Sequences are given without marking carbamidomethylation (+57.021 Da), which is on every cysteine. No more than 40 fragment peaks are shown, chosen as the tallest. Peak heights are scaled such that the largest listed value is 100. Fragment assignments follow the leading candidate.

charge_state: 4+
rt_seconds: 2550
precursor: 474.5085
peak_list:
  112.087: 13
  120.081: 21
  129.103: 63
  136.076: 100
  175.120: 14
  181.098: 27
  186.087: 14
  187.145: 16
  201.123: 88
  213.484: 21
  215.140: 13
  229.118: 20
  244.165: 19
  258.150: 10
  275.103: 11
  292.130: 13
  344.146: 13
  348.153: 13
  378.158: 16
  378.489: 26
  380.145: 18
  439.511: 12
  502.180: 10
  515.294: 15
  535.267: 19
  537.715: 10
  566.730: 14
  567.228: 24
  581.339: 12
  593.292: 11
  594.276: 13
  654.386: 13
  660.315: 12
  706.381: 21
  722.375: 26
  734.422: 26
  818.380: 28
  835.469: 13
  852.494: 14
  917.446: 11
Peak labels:
660.32 → y6+
818.38 → y8+
917.45 → y9+
581.34 → b6+
129.10 → y1-H2O+
734.42 → b8-NH3+
120.08 → imm F
First choice: GANKPLLGQVVGTGDFHGK (confidence 60%) or something else (confidence 40%)
Measured neutral mass: 1894.005 Da

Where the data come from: Species of origin: Danio rerio. Proteolysis: trypsin. MS instrument: Q Exactive HF | fragmentation: HCD.